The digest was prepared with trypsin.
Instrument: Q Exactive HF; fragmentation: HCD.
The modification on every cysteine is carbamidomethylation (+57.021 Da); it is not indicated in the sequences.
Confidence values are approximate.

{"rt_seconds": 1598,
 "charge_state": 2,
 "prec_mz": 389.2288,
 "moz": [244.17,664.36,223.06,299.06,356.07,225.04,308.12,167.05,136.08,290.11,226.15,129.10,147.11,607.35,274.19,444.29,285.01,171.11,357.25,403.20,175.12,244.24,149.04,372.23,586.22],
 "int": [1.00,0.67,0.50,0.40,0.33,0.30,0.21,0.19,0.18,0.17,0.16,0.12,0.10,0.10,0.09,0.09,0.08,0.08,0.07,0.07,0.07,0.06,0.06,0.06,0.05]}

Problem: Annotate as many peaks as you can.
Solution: 147.11 is y1 +K; 244.17 is y2 +P; 357.25 is y3 +L; 444.29 is y4 +S; 607.35 is y5 +Y; 664.36 is y6 +G; 171.11 is b2 +IG; 129.10 is y1-H2O; 226.15 is y2-H2O; 403.20 is b4-H2O; 290.11 is GYS-H2O internal; 308.12 is GYS internal; 136.08 is imm Y

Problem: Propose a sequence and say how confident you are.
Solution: IGYSLPK
Probability correct: 99%

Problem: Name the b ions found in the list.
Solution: b2.

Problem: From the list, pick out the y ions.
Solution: y1, y2, y3, y4, y5 and y6.

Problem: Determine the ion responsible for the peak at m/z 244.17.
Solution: m/z 244.17 is identified as y2, representing the last 2 residues (PK), charge 1+.

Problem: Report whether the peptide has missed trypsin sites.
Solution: The peptide contains none.